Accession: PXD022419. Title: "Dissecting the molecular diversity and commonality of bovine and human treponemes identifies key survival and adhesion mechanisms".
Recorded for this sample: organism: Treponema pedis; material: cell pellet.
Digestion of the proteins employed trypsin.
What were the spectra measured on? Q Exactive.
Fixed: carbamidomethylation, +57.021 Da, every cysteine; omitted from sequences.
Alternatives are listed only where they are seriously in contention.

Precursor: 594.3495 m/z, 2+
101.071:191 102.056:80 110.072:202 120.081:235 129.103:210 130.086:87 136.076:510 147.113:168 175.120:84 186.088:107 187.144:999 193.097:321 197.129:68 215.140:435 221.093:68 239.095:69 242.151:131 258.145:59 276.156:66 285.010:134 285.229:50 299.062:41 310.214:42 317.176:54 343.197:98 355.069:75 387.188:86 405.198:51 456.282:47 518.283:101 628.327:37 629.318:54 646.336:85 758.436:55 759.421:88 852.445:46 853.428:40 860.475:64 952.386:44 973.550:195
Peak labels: y1 at 147.11, y2 at 276.16, y3 at 405.20, y4 at 518.28, y5 at 646.34, y6 at 759.42, y7 at 860.48, y8 at 973.55, b2 at 215.14, y1-H2O at 129.10, y1-NH3 at 130.09, y2-H2O at 258.15, y3-H2O at 387.19, y5-H2O at 628.33, y5-NH3 at 629.32, b2-H2O at 197.13, b3-H2O at 310.21, a2 at 187.14, int IQ at 242.15, int TIQ at 343.20, int LTIQ at 456.28, imm. Q at 101.07, imm. E at 102.06
Interpretation: TLLTIQIEEK, probability 99%
Monoisotopic mass: 1186.6809 Da | Mass error: +3.0 ppm | Backbone bonds with an ion: 8 of 9 | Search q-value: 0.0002 | Source protein: Methyl-accepting chemotaxis protein (TPE_0137, S5ZXA3) | Observed mass: 1186.684 Da